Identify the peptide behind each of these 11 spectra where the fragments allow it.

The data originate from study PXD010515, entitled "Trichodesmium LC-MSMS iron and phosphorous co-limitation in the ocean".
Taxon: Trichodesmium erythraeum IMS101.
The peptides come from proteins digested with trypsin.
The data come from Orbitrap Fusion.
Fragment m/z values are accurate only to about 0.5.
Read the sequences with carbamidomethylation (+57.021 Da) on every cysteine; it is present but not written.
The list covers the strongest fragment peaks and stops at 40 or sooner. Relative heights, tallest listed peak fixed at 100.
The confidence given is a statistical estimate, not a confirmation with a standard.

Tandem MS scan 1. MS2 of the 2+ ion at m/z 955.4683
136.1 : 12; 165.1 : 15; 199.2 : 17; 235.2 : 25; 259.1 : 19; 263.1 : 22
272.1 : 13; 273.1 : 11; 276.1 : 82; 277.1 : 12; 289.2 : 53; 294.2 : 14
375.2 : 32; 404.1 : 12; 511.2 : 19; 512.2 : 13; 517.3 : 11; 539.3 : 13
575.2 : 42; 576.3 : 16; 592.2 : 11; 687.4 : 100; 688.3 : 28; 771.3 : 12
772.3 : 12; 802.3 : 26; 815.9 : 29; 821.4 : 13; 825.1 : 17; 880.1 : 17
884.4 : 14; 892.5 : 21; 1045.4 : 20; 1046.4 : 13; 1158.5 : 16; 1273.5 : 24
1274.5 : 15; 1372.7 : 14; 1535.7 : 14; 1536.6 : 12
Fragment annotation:
289.2  y2
404.1  y3
517.3  y4
687.4  y6
802.3  y7
1045.4  y9
1158.5  y10
1273.5  y11
1372.7  y12
1535.7  y13
276.1  b2
375.2  b3
272.1  y2-NH3
259.1  b2-NH3
136.1  immonium Y
688.3  y6 M+1
1046.4  y9 M+1
1274.5  y11 M+1
1536.6  y13 M+1
Possible sequences:
- FQVYVDLNEN[+0.9840]GILDNR - fairly confident
Bond coverage: 11 of 15

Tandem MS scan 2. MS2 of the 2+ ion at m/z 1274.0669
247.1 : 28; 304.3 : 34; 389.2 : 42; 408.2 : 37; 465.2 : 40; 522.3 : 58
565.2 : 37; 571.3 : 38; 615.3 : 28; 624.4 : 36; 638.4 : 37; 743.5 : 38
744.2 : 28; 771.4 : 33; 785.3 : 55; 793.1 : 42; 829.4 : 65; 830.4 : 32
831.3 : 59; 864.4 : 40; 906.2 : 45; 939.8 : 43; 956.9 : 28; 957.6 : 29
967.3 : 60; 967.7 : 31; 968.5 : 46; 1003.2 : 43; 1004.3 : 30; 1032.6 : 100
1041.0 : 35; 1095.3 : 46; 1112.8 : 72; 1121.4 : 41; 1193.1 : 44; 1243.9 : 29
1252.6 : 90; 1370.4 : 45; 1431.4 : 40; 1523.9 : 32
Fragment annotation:
522.3  y4
1252.6  y10
967.3  b9
304.3  a3
Possible sequences:
- VMTTCEGGMITLNNEEEDYIAR isolated at M+1 - tentative

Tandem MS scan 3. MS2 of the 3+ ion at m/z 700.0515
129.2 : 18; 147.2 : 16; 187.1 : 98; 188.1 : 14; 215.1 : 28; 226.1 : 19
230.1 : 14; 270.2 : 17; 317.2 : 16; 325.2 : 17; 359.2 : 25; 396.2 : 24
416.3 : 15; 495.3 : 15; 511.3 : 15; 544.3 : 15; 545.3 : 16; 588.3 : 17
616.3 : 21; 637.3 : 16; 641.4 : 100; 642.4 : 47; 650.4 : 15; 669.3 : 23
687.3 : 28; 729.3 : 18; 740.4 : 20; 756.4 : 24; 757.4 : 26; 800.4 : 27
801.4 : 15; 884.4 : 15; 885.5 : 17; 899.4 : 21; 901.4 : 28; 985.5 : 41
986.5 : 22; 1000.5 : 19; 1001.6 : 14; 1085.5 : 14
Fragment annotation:
147.2  y1
317.2  y3
416.3  y4
544.3  y5
641.4  y6
756.4  y7
884.4  y8
985.5  y9
215.1  b2
901.4  b9
729.3  b14^2+
187.1  a2
642.4  y6 M+1
986.5  y9 M+1
Possible sequences:
- TIAN[+0.9840]GKSEVLVTQDPQVAVK - leaning
- TIANGKSEVLVTQ[+0.9840]DPQVAVK - doubtful
- TIANGKSEVLVTQDPQ[+0.9840]VAVK - doubtful
The site of the modification is ambiguous.

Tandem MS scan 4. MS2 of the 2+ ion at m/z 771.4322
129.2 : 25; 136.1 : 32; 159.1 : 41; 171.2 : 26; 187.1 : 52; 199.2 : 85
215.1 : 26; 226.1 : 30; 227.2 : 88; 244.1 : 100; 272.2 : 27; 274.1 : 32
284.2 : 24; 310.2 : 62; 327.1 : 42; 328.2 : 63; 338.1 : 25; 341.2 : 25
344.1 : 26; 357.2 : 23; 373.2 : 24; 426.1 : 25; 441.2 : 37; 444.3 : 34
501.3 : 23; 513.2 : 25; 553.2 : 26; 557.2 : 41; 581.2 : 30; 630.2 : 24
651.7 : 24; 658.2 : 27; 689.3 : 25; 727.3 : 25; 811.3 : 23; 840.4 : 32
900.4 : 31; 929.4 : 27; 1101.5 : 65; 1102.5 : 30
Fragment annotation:
244.1  y2
357.2  y3
444.3  y4
557.2  y5
929.4  y8
1101.5  y10
658.2  y12^2+
227.2  b2
328.2  b3
441.2  b4
129.2  y1-H2O
226.1  y2-H2O
426.1  y4-H2O
310.2  b3-H2O
199.2  a2
159.1  immonium W
1102.5  y10 M+1
Possible sequences:
- ILTLGN[+0.9840]GWELSIPK - confident
Bond coverage: 8 of 13

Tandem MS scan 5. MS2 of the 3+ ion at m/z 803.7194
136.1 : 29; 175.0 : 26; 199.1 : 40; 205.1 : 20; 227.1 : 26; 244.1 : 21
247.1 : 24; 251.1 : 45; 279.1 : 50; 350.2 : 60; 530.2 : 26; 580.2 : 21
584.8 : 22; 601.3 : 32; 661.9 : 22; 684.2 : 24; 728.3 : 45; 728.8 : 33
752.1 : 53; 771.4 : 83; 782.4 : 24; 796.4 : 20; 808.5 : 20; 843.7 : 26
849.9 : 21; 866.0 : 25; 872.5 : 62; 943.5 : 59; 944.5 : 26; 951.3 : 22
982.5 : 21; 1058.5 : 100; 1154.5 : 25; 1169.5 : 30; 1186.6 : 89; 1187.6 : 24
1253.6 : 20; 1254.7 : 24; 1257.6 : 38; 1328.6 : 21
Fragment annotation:
247.1  y2
227.1  b2
982.5  b9
1154.5  b11
1253.6  b12
684.2  b13^2+
728.3  b14^2+
849.9  b16^2+
580.2  y5-H2O
199.1  a2
796.4  a7
Possible sequences:
- ILMNRPVASN[+0.9840]GVNSEDLM[+15.9949]GFLD - leaning

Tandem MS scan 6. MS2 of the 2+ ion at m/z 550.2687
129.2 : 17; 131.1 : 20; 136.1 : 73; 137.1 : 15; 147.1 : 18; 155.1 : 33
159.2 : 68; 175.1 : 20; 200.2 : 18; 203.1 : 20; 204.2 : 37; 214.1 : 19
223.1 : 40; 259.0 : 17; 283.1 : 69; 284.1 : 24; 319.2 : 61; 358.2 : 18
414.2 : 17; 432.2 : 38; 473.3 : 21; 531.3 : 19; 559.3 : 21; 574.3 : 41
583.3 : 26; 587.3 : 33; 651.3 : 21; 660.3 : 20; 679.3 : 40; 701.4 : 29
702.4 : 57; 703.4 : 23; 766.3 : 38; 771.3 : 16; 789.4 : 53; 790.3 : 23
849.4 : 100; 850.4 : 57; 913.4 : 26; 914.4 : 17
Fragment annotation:
147.1  y1
204.2  y2
319.2  y3
432.2  y4
531.3  y5
660.3  y6
789.4  y7
129.2  y1-H2O
771.3  y7-H2O
283.1  a2
136.1  immonium Y
790.3  y7 M+1
Possible sequences:
- FYEEVLN[+0.9840]GK - confident
Bond coverage: 7 of 8

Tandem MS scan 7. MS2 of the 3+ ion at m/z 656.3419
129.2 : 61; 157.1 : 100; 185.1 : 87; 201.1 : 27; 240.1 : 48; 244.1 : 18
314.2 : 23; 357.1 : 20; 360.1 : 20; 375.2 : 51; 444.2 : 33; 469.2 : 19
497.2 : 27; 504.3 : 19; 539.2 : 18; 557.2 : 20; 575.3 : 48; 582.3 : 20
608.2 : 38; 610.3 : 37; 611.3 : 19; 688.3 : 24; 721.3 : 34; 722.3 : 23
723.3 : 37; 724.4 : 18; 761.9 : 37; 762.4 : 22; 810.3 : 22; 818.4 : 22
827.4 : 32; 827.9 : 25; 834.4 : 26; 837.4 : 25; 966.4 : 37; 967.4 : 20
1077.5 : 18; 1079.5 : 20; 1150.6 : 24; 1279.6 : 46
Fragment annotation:
375.2  y3
504.3  y4
575.3  y5
688.3  y6
827.4  y14^2+
185.1  b2
314.2  b3
810.3  b7
1150.6  b10
1279.6  b11
357.1  y3-H2O
557.2  y5-H2O
818.4  y14-H2O^2+
723.3  b13-H2O^2+
157.1  a2
Possible sequences:
- LAEPFDHLINELAEKDI - confident
Bond coverage: 8 of 16
Cleavage: one end was not made by the enzyme

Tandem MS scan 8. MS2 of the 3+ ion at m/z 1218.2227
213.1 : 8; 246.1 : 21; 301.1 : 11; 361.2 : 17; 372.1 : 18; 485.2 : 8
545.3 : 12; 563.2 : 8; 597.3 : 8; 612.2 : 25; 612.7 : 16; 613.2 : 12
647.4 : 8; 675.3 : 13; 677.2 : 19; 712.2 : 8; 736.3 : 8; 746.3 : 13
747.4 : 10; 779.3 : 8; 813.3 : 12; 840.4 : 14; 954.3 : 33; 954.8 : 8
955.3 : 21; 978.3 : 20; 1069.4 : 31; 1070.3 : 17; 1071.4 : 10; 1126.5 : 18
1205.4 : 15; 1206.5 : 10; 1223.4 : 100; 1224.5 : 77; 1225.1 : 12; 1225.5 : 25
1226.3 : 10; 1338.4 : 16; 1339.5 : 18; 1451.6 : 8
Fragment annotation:
246.1  y2
361.2  y3
677.2  y6
840.4  y7
955.3  y8
1069.4  y9
1126.5  y10
1223.4  y11
612.2  y11^2+
1338.4  y12
1451.6  y13
1225.1  y23^2+
301.1  b3
675.3  b6
746.3  b7
1205.4  y11-H2O
647.4  a6
1070.3  y9 M+1
1224.5  y11 M+1
Possible sequences:
- DQGFNLANSEAGSTIANADLVLIDPGNN[+0.9840]YSNDDAR - tentative
- DQGFNLANSEAGSTIANADLVLIDPGN[+0.9840]NYSNDDAR - tentative
The site of the modification is ambiguous.

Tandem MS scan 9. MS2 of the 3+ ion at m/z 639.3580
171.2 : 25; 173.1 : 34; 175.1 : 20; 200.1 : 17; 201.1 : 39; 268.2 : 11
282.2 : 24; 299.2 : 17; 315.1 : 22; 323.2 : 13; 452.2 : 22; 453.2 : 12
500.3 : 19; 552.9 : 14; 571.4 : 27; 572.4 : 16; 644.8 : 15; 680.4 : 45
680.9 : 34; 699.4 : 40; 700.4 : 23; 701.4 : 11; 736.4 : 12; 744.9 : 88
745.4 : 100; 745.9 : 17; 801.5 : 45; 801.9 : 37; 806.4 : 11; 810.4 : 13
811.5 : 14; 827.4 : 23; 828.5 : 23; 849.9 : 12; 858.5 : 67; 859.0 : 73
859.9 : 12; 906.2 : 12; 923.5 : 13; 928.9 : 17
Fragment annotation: -
Possible sequences: unidentified

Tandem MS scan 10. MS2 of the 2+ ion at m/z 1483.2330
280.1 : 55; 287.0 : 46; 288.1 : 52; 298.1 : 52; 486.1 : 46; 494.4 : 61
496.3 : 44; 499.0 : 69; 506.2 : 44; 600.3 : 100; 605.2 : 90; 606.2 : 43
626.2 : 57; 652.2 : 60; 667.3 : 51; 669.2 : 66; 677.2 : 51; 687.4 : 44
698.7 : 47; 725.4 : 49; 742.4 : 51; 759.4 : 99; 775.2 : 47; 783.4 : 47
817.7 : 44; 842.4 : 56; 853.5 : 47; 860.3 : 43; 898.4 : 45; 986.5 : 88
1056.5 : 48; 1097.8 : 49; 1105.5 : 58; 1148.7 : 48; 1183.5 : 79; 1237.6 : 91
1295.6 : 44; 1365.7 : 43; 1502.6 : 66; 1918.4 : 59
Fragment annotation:
605.2  y5
1237.6  y10
1365.7  y11
1183.5  y21^2+
288.1  b3
600.3  b6
687.4  b7
1502.6  b15
486.1  b5-NH3
669.2  b7-H2O
783.4  b8-NH3
986.5  a10
606.2  y5 M+1
Possible sequences:
- DATTNPSLITAAAQM[+15.9949]PQYQEIVDETLK isolated at M+1 - tentative

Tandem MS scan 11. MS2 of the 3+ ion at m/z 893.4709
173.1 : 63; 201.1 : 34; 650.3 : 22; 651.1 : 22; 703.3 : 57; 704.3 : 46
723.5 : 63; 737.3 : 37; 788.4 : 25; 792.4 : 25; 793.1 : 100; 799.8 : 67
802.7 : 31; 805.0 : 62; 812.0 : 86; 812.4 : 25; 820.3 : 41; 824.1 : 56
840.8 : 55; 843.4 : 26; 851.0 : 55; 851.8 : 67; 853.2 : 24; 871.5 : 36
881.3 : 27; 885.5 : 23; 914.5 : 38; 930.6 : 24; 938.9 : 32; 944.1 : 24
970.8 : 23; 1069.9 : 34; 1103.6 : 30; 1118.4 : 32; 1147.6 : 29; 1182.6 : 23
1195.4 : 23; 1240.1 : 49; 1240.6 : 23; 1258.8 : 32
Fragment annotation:
703.3  y7
802.7  y8
1195.4  y11
1103.6  y21^2+
1147.6  y22^2+
1182.6  y23^2+
1240.1  y24^2+
201.1  b2
824.1  b16^2+
938.9  b18^2+
885.5  y9-H2O
173.1  a2
Possible sequences:
- TVNASSGSSVVRPQLYQ[+0.9840]TVPASTISK - tentative
- TVNASSGSSVVRPQ[+0.9840]LYQTVPASTISK - doubtful
- TVN[+0.9840]ASSGSSVVRPQLYQTVPASTISK - doubtful
The site of the modification is ambiguous.